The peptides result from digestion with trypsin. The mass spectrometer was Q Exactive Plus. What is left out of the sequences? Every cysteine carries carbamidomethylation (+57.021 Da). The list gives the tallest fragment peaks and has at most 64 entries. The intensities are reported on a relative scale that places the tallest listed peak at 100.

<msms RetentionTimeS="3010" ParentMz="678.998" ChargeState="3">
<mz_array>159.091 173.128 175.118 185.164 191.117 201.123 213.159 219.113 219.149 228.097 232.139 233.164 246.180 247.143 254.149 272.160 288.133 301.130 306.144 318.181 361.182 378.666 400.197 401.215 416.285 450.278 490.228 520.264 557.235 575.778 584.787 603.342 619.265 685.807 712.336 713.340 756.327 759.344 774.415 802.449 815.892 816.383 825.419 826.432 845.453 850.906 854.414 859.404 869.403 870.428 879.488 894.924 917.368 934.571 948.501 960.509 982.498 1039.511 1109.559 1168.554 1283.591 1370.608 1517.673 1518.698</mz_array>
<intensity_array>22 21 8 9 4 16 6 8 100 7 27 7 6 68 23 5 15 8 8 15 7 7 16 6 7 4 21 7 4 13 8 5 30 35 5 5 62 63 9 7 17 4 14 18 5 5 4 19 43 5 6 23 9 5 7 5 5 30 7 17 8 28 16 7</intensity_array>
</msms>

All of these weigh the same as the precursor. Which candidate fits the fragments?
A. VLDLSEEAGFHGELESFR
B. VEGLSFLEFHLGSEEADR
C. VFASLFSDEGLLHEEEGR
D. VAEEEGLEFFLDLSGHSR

C
Matched b and y fragment ions: 3 for A, 4 for B, 23 for C and 1 for D.

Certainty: 0.99
What each peak is:
a2: 219.149
b2: 247.143
y13(2+): 759.344
y6: 756.327
y7: 869.403
y12(2+): 685.807
y5: 619.265
y9: 1039.511
y12: 1370.608
y2: 232.139
y16(2+): 894.924
internal ASL-H2O: 254.149
internal SL-CO: 173.128
y4: 490.228
y15(2+): 859.404
y10: 1168.554
y14(2+): 815.892
y13: 1517.673
internal SL: 201.123
internal FAS-H2O: 288.133
b3: 318.181
y10-H2O(2+): 575.778
y5-H2O(2+): 301.130
y1: 175.118
y10(2+): 584.787
internal FA: 219.113
y11: 1283.591
internal FAS: 306.144
y6(2+): 378.666
y9(2+): 520.264
y3: 361.182
internal ASL: 272.160
y15-NH3(2+): 850.906
y8: 982.498
internal FA-CO: 191.117
Apparently also in the isolation window: YHVPTNLVYTAGWDGIVK [z=3] - y2 246.180, b3 400.197, y4 416.285, b6 712.336, y7 774.415, b7 825.419, y8 845.453, y10 1109.559